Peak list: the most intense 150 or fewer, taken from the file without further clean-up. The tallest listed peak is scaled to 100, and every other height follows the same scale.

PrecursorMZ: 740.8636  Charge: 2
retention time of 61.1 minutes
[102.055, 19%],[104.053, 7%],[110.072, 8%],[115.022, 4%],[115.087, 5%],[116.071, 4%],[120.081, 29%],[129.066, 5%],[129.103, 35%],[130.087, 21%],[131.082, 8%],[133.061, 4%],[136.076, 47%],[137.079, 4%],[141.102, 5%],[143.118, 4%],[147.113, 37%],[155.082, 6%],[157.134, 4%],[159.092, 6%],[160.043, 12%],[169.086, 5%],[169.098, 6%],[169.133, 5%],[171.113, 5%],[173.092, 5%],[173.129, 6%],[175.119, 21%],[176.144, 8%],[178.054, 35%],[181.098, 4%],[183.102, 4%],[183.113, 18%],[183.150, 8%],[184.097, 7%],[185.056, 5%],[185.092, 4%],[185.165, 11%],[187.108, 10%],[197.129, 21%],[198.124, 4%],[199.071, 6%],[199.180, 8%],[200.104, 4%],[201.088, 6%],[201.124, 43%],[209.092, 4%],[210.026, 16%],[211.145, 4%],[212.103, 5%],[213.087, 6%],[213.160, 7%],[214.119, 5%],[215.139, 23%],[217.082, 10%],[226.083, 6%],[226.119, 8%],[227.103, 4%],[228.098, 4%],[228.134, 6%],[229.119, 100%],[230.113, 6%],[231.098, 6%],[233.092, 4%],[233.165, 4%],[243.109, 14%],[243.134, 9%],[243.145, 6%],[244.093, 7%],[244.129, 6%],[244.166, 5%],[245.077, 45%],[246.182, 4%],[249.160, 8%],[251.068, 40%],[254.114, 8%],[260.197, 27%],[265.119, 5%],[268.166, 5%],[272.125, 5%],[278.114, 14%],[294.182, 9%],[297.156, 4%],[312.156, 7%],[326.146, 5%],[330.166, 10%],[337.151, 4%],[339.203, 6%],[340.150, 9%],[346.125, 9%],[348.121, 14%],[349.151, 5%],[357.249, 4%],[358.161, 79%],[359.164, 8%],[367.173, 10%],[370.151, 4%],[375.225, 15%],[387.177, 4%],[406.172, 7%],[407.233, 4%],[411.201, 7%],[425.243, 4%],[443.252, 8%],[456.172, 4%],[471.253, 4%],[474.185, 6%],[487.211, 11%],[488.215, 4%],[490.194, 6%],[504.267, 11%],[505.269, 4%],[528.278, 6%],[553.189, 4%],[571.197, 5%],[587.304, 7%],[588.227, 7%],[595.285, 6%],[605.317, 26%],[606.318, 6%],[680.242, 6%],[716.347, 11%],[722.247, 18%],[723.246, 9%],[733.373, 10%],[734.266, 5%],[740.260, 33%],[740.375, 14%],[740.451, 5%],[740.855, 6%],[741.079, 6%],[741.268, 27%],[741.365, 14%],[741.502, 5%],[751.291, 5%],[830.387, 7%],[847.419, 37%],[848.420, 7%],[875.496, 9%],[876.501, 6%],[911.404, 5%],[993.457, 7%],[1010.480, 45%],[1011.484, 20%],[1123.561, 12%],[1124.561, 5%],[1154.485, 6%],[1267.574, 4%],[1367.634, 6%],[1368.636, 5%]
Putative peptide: IDEIYNQTEDLK (0.99)
PTMs: none; Elemental formula: C64H101N15O25; Calculated mass: 1479.7093 Da; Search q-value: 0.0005; Order taken from the database: none
Peak assignments:
| m/z | ion |
|---|---|
| 229.119 | b2 |
| 358.161 | b3 |
| 136.076 | imm(Y) |
| 1010.480 | y8 |
| 245.077 | DE internal |
| 201.124 | a2 |
| 847.419 | y7 |
| 147.113 | y1 |
| 129.103 | y1-H2O |
| 260.197 | y2 |
| 605.317 | y5 |
| 215.139 | EI-CO internal |
| 130.087 | y1-NH3 |
| 1011.484 | y8 13C |
| 102.055 | imm(E) |
| 375.225 | y3 |
| 243.109 | NQ internal |
| 278.114 | YN internal |
| 1123.561 | y9 |
| 504.267 | y4 |
| 716.347 | y6-NH3 |
| 330.166 | a3 |
| 217.082 | DE-CO internal |
| 733.373 | y6 |
| 346.125 | TED internal |
| 243.134 | EI internal |
| 340.150 | b3-H2O |
| 359.164 | b3 13C |
| 848.420 | y7 13C |
| 993.457 | y8-NH3 |
| 406.172 | YNQ internal |
| 830.387 | y7-NH3 |
| 587.304 | y5-H2O |
| 231.098 | TE internal |
| 213.087 | TE-H2O internal |
| 474.185 | QTED internal |
| 606.318 | y5 13C |
| 1367.634 | y11 |
| 230.113 | QT internal |
| 212.103 | QT-H2O internal |
| 1368.636 | y11 13C |
| 1124.561 | y9 13C |
| 137.079 | imm(Y) 13C |
| 505.269 | y4 13C |

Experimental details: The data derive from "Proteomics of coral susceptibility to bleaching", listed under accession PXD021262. The digesting enzyme was trypsin. Acquisition details: instrument Q Exactive, fragmentation HCD.